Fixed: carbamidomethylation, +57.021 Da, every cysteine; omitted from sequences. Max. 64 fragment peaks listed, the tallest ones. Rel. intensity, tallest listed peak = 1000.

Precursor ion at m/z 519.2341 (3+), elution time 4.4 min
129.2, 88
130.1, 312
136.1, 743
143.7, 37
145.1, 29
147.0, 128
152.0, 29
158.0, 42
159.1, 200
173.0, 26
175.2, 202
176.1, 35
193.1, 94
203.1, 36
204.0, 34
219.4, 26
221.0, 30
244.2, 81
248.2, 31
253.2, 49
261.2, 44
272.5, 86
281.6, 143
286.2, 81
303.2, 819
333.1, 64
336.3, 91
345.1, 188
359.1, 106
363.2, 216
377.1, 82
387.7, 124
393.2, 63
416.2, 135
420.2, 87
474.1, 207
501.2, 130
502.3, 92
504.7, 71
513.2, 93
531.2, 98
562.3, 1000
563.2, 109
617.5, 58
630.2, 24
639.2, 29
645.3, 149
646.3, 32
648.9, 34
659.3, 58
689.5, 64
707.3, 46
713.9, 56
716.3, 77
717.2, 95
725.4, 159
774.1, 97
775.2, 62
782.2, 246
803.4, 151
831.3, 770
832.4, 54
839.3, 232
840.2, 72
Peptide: DSRDGWGGYGSDKR, 0.99
Modifications: none; Calculated mass: 1554.6811 Da; Precursor error: -0.4 ppm; Cleavages seen: 11 of 13; Measured neutral mass: 1554.680 Da; Stretches of unproven order: D1-S2, S11-D12
Identified fragments: 136.1 = imm. Y, 158.0 = y1-NH3, 159.1 = imm. W, 175.2 = y1, 203.1 = b2, 253.2 = y4++, 281.6 = y5++, 286.2 = y2-NH3, 303.2 = y2, 359.1 = b3, 363.2 = y6++, 387.7 = b7++, 416.2 = b8++, 420.2 = y8++, 474.1 = b4, 531.2 = b5, 562.3 = y5, 563.2 = y5 isotope, 707.3 = y6-H2O, 717.2 = b6, 725.4 = y6, 774.1 = b7, 775.2 = b7 isotope, 782.2 = y7, 831.3 = b8, 832.4 = b8 isotope, 839.3 = y8, 840.2 = y8 isotope

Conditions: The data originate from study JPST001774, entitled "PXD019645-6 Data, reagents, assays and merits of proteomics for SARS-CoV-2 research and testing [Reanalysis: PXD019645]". Digestion enzyme: trypsin. The measurements were made on Orbitrap Fusion Lumos. Fragment tolerance: 0.5 m/z.